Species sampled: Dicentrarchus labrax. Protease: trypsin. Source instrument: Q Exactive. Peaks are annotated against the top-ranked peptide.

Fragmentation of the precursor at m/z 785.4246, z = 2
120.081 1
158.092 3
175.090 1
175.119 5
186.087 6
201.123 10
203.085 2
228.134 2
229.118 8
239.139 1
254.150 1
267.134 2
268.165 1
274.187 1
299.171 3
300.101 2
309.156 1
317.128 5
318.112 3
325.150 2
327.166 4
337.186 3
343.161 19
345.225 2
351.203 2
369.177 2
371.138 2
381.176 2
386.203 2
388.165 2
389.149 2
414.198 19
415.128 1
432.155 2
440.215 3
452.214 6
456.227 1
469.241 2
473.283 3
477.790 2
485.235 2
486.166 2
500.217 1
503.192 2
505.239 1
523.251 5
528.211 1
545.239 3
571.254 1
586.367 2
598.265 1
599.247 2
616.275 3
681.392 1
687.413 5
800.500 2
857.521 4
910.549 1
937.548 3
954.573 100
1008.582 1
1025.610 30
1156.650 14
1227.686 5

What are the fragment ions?
| m/z | ion |
|---|---|
| 175.119 | y1 |
| 274.187 | y2 |
| 345.225 | y3 |
| 473.283 | y4 |
| 586.367 | y5 |
| 687.413 | y6 |
| 800.500 | y7 |
| 857.521 | y8 |
| 954.573 | y9 |
| 477.790 | y9++ |
| 1025.610 | y10 |
| 1156.650 | y11 |
| 1227.686 | y12 |
| 229.118 | b2 |
| 343.161 | b3 |
| 414.198 | b4 |
| 545.239 | b5 |
| 616.275 | b6 |
| 158.092 | y1-NH3 |
| 937.548 | y9-NH3 |
| 1008.582 | y10-NH3 |
| 325.150 | b3-H2O |
| 528.211 | b5-NH3 |
| 598.265 | b6-H2O |
| 599.247 | b6-NH3 |
| 201.123 | a2 |
| 386.203 | a4 |
| 175.090 | AM-CO internal |
| 186.087 | NA internal |
| 203.085 | AM internal |
| 228.134 | LN internal |
| 268.165 | PGL internal |
| 299.171 | LNA internal |
| 317.128 | NAM internal |
| 388.165 | NAMA internal |

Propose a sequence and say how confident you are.
#1 DLNAMAPGLTIQAVR, probability 99%